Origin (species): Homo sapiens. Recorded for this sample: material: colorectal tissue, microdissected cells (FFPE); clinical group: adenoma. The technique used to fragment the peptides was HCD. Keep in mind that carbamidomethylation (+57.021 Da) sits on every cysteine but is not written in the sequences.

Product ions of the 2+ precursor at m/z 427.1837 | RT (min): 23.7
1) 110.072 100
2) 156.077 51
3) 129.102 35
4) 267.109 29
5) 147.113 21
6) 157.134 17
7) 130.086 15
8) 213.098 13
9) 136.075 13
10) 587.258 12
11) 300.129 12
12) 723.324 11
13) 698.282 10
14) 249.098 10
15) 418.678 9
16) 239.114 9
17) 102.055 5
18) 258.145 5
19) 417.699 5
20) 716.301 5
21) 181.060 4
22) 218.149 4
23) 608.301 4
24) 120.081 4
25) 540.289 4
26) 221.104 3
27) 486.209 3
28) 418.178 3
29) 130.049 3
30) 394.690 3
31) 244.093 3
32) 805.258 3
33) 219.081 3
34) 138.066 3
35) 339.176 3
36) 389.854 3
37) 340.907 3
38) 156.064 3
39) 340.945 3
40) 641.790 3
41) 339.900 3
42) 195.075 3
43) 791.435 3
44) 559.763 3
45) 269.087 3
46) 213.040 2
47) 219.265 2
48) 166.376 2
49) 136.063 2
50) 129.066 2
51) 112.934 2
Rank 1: HETWSGH (0.99)
Modified residues: none
Molecular formula: C37H48N12O12
Explained intensity: 56%
Cleavages seen: 6 of 6
Protein match: Calcium-regulated heat-stable protein 1 (CARHSP1, Q9Y2V2)
Organism: Homo sapiens
Observed mass: 852.353 Da
Residues the ladder does not order: none
Marked peaks: y1 = 156.077, y2 = 213.098, y3 = 300.129, y4 = 486.209, y5 = 587.258, y6 = 716.301, b2 = 267.109, b6 = 698.282, y1-H2O = 138.066, b2-H2O = 249.098, a2 = 239.114, prec-H2O^2 = 418.178, immonium E = 102.055, immonium H = 110.072